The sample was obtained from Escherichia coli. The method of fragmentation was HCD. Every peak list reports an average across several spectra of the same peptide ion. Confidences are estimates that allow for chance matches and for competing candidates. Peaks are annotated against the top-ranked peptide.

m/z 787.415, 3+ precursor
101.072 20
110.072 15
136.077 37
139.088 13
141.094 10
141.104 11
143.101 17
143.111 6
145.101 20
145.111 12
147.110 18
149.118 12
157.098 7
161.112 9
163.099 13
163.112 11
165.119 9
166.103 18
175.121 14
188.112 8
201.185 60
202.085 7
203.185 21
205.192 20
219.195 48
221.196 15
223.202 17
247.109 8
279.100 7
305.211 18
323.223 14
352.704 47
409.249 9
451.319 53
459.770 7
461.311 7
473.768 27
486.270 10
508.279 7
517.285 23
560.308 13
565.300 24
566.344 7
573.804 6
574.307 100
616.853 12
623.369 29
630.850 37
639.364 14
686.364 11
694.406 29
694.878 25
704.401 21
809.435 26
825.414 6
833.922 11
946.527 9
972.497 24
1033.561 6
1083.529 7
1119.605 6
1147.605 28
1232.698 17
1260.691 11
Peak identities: 451.319 [y1 +K(+304.21)] | 566.344 [y2 +D] | 623.369 [y3 +G] | 694.406 [y4 +A] | 809.435 [y5 +D] | 972.497 [y6 +Y] | 461.311 [b1 +(+304.21)-R] | 704.401 [b3 +QD] | 352.704 [b3++] | 409.249 [b4++ +I] | 946.527 [b5 +E] | 473.768 [b5++] | 1033.561 [b6 +S] | 517.285 [b6++] | 1147.605 [b7 +N] | 574.307 [b7++] | 1260.691 [b8 +L] | 630.850 [b8++] | 694.878 [b9++ +Q] | 833.922 [b11++ +YD] | 1083.529 [y7-NH3] | 508.279 [b6-H2O++] | 565.300 [b7-H2O++] | 825.414 [b11-NH3++] | 1119.605 [a7] | 1232.698 [a8] | 202.085 [int(SN)] | 279.100 [int(YD)] | 101.072 [imm(Q)] | 136.077 [imm(Y)] | 305.211 [intact tag]
Peptide: (+304.21)-RQDIESNLQYDAGDK(+304.21) (near certain)
Calculated monoisotopic mass: 2359.2229 Da
Share of listed intensity explained: 58%
Source protein: Glutamine--fructose-6-phosphate aminotransferase [isomerizing] (glmS, P17169)
Order taken from the database: Q2-D3